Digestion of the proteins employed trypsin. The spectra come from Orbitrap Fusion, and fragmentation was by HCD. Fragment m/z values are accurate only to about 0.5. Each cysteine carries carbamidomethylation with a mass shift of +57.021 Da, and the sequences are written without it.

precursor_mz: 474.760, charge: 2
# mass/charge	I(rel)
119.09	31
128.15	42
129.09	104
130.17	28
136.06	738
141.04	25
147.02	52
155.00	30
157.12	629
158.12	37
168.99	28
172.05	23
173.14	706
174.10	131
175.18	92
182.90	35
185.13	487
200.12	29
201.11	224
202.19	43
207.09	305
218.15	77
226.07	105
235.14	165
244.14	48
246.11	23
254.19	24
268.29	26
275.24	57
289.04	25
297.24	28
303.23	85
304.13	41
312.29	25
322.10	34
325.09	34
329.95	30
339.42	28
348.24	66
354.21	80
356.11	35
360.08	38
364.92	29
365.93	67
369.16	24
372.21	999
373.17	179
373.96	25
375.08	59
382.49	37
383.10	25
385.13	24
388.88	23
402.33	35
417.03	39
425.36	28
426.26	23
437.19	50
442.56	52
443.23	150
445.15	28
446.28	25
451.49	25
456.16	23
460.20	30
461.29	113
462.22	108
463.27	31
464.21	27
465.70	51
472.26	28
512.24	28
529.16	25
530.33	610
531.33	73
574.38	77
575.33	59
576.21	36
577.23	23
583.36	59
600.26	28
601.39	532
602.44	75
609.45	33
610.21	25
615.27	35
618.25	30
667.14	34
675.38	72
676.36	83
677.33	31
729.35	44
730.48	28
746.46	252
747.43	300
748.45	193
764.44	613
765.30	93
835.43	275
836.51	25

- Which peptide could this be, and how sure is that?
  IAYASAPGAK
ID confidence: 99%

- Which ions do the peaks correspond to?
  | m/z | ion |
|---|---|
| 372.21 | y4 |
| 136.06 | immonium Y |
| 157.12 | a2 |
| 764.44 | y8 |
| 530.33 | y6 |
| 601.39 | y7 |
| 185.13 | b2 |
| 835.43 | y9 |
| 746.46 | y8-H2O |
| 201.11 | y2-NH3 |
| 373.17 | y4 13C |
| 443.23 | y5 |
| 129.09 | y1-H2O |
| 765.30 | y8 13C |
| 354.21 | y4-H2O |
| 218.15 | y2 |
| 602.44 | y7 13C |
| 531.33 | y6 13C |
| 348.24 | b3 |
| 583.36 | y7-H2O |
| 275.24 | y3 |
| 147.02 | y1 |
| 200.12 | y2-H2O |
| 512.24 | y6-H2O |
| 836.51 | y9 13C |

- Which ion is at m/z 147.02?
  Ion: y1. m/z: 147.02. Corresponds to the last residue (K), charge 1+.